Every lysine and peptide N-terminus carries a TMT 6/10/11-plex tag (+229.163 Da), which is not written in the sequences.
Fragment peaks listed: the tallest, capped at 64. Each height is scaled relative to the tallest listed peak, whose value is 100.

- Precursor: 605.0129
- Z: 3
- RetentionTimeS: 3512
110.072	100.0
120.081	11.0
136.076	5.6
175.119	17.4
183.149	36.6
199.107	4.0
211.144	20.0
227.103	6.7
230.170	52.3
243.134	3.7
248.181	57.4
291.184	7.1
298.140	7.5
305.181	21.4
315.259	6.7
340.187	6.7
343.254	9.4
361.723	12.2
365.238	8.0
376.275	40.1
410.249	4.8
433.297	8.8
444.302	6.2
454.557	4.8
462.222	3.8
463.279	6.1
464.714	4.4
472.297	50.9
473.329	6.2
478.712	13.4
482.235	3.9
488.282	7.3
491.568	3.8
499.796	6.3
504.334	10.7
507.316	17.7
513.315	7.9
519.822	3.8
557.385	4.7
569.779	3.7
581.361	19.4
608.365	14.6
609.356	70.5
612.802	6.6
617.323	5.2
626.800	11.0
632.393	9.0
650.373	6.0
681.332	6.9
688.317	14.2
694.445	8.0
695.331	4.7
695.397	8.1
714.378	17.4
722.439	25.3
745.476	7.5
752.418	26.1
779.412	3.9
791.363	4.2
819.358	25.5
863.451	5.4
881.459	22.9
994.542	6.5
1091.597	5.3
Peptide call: IEHLPLEGSTMK
Reliability: 0.99
Mods: only the fixed ones | Explained intensity: 63% | Bond coverage: 11 of 11 | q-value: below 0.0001 | Protein match: Nidogen-1 (NID1, F6XH19) | Protein's organism: Equus caballus | Precursor neutral mass: 1812.017 Da
Annotated peaks: 110.072 [imm(H)], 183.149 [LP-CO internal], 211.144 [LP internal], 230.170 [whole tag], 243.134 [LE internal], 305.181 [b3²⁺], 315.259 [a1], 340.187 [PLE internal], 343.254 [b1], 361.723 [b4²⁺], 376.275 [y1], 410.249 [b5²⁺], 444.302 [a2], 472.297 [b2], 507.316 [y2], 581.361 [a3], 608.365 [y3], 609.356 [b3], 694.445 [a4], 695.397 [y4], 722.439 [b4], 752.418 [y5], 863.451 [y6-H2O], 881.459 [y6], 994.542 [y7], 1091.597 [y8]

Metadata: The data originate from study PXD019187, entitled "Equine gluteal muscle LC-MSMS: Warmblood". The sample is from Equus caballus. Snap-frozen gluteal muscle in RIPA buffer; FASP trypsin digest; C18 desalting; TMT10 labelling, pooled; OFFGEL fractionation into 12 fractions; EASY-nLC 1200 C18 nano-LC; Q Exactive HF-X, top 20 HCD. Recorded for this sample: strain: Warmblood; material: gluteus medius muscle; mixed groups: myofibrillar myopathy and control horses in one TMT10 set; extract: RIPA buffer protein extract, tryptic peptides. Digestion: trypsin.